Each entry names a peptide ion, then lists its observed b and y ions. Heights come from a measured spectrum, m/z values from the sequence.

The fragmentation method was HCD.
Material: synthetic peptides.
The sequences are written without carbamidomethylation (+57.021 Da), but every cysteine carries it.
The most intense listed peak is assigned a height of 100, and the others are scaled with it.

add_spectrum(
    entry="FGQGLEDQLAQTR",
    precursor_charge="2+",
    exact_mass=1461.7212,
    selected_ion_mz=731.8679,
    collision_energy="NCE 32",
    MZ=[175.119,205.097,276.167,333.156,390.177,404.225,475.262,503.261,588.346,629.823,632.304,658.334,716.405,747.331,831.432,960.474,988.473,1073.559,1130.580,1258.639,1315.660],
    ab=[11,16,19,16,13,26,64,4,30,2,3,2,46,2,65,100,1,29,94,3,7],
    ion=["y1","b2","y2","b3","b4","y3","y4","b5","y5","y11(2+)","b6","y12(2+)","y6","b7","y7","y8","b9","y9","y10","y11","y12"]
)

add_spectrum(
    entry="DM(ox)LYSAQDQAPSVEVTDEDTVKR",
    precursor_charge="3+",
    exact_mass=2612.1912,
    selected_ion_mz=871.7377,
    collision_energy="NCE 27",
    MZ=[175.119,263.070,303.214,374.203,376.154,482.241,503.330,531.775,539.217,596.296,618.357,626.249,645.830,689.346,697.286,737.873,747.400,773.391,825.345,837.421,862.427,894.934,958.963,963.474,994.482,1037.998,1062.543,1119.530,1139.467,1176.072,1191.585,1290.654,1377.686,1474.738,1545.776,1673.834],
    ab=[7,100,3,2,76,4,6,4,17,5,4,6,3,3,4,46,10,20,4,15,8,25,28,16,38,95,11,60,4,29,15,3,3,42,6,2],
    ion=["y1","b2","y2","y6(2+)","b3","y8(2+)","y4","y9(2+)","b4","y10(2+)","y5","b5","y11(2+)","y12(2+)","b6","y13(2+)","y6","y14(2+)","b7","y15(2+)","y7","y16(2+)","y17(2+)","y8","y18(2+)","y19(2+)","y9","y20(2+)","b10","y21(2+)","y10","y11","y12","y13","y14","y15"]
)

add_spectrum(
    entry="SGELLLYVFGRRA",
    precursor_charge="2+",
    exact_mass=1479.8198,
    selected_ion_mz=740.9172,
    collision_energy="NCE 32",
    MZ=[145.061,274.103,387.187,491.285,500.271,604.369,613.356,668.890,705.415,776.419,868.479,981.563,1094.647],
    ab=[16,100,80,11,45,60,20,10,8,8,18,14,11],
    ion=["b2","b3","b4","y8(2+)","b5","y10(2+)","b6","y11(2+)","y6","b7","y7","y8","y9"]
)

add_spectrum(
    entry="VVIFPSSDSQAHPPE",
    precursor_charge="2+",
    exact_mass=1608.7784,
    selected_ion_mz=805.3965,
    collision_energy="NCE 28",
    MZ=[148.060,199.144,245.113,312.228,342.166,459.297,479.225,550.262,576.252,649.786,678.321,706.328,765.353,880.380,967.412,1151.496,1268.627,1298.565,1411.649],
    ab=[4,63,5,63,26,9,4,2,64,39,2,1,5,3,5,100,1,23,7],
    ion=["y1","b2","y2","b3","y3","b4","y4","y5","y11(2+)","y12(2+)","y6","y13(2+)","y7","y8","y9","y11","b12","y12","y13"]
)